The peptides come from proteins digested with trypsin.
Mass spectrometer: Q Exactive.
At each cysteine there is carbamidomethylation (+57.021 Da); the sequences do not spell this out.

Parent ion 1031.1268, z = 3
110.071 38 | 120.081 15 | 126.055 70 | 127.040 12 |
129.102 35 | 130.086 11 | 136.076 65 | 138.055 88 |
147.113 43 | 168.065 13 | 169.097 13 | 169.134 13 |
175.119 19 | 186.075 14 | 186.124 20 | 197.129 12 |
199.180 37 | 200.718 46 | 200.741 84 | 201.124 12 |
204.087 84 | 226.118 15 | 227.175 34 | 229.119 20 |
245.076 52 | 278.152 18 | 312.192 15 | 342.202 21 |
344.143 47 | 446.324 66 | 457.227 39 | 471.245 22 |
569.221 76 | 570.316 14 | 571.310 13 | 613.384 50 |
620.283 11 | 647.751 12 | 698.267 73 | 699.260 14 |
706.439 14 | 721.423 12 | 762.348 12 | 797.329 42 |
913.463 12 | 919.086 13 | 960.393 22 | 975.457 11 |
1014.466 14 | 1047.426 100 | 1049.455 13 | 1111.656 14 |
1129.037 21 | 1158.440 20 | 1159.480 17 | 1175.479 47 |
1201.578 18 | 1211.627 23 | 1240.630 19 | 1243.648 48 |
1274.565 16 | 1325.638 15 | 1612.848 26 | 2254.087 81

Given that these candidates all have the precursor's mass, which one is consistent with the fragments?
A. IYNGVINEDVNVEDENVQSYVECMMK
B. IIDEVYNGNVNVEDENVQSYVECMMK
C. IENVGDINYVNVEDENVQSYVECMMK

B - IIDEVYNGNVNVEDENVQSYVECMMK.

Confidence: 0.99
Ions assigned: 147.113: y1, 278.152: y2, 569.221: y4, 698.267: y5, 797.329: y6, 960.393: y7, 1047.426: y8, 1175.479: y9, 1274.565: y10, 227.175: b2, 342.202: b3, 471.245: b4, 570.316: b5, 129.102: y1-H2O, 130.086: y1-NH3, 1158.440: y9-NH3, 199.180: a2, 344.143: DEV internal, 457.227: IDEV internal, 136.076: imm Y